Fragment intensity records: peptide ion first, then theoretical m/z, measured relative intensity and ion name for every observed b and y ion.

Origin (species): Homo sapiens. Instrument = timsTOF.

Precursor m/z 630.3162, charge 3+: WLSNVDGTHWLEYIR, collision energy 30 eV
300.171:45 (b2)
508.769:62 (y7 2+)
580.309:39 (y4)
587.804:100 (y9 2+)
645.317:59 (y10 2+)
693.393:36 (y5)
694.852:42 (y11 2+)
751.873:61 (y12 2+)
795.389:80 (y13 2+)
851.931:47 (y14 2+)
879.472:48 (y6)
1016.531:45 (y7)
1388.696:17 (y11)

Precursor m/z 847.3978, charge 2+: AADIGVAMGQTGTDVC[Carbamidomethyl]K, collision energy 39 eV
258.108:46 (b3)
371.193:78 (b4)
406.212:88 (y3)
428.214:39 (b5)
521.239:39 (y4)
527.282:82 (b6)
598.320:35 (b7)
622.286:55 (y5)
679.308:58 (y6)
729.360:25 (b8)
780.356:53 (y7)
786.381:23 (b9)
908.414:59 (y8)
914.440:46 (b10)
965.436:73 (y9)
1096.476:41 (y10)
1167.513:100 (y11)
1173.557:44 (b13)
1266.582:91 (y12)
1323.603:41 (y13)
1387.652:27 (b15)

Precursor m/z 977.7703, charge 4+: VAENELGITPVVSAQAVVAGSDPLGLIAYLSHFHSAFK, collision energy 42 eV
589.309:50 (y5)
656.325:41 (b6)
736.378:22 (y6)
826.430:40 (b8)
900.993:100 (y16 2+)
927.478:36 (b9)
1002.023:35 (y18 2+)
1030.534:68 (y19 2+)
1115.586:50 (y21 2+)
1123.599:33 (b11)
1222.668:54 (b12)
1420.737:25 (y12)

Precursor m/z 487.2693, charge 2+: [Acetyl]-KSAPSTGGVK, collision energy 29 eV
246.181:9 (y2)
258.145:12 (b2)
303.203:4 (y3)
329.182:23 (b3)
360.224:14 (y4)
426.235:10 (b4)
461.272:9 (y5)
513.267:8 (b5)
548.304:25 (y6)
614.314:6 (b6)
645.357:100 (y7)
716.394:94 (y8)
728.357:11 (b8)
803.426:48 (y9)
827.426:4 (b9)

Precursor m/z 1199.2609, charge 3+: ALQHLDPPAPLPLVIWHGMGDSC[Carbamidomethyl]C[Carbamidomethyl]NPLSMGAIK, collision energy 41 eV
313.187:65 (b3)
450.246:72 (b4)
563.330:100 (b5)
678.357:88 (b6)
719.412:40 (y7)
775.410:54 (b7)
816.465:69 (y8)
943.500:54 (b9)
1072.577:25 (b20 2+)
1173.607:83 (b22 2+)
1337.601:30 (y12)
1362.660:58 (y25 2+)
1459.713:33 (y27 2+)
1517.226:99 (y28 2+)

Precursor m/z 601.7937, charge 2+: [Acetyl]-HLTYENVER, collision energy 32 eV
293.161:61 (b2)
517.273:62 (y4)
557.272:57 (b4)
646.315:56 (y5)
686.314:30 (b5)
800.357:100 (b6)
809.379:57 (y6)
899.426:38 (b7)
910.427:38 (y7)
1023.511:21 (y8)
1028.468:21 (b8)

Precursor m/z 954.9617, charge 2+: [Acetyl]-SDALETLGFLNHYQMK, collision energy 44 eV
245.077:47 (b2)
278.153:53 (y2)
316.114:72 (b3)
406.212:41 (y3)
429.198:53 (b4)
558.241:100 (b5)
569.275:62 (y4)
659.288:89 (b6)
706.334:62 (y5)
772.372:27 (b7)
820.377:33 (y6)
829.394:24 (b8)
933.461:43 (y7)
976.462:35 (b9)
1080.530:30 (y8)
1089.546:33 (b10)
1137.551:22 (y9)
1203.589:39 (b11)
1250.635:29 (y10)
1340.648:32 (b12)
1351.683:29 (y11)
1480.725:56 (y12)
1503.711:32 (b13)

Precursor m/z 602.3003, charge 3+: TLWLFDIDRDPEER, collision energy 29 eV
304.162:52 (y2)
401.218:24 (b3)
515.252:47 (y8 2+)
530.257:24 (y4)
572.765:80 (y9 2+)
645.284:16 (y5)
646.299:100 (y10 2+)
661.371:14 (b5)
702.841:53 (y11 2+)
795.881:98 (y12 2+)
852.423:24 (y13 2+)
1275.637:24 (b10)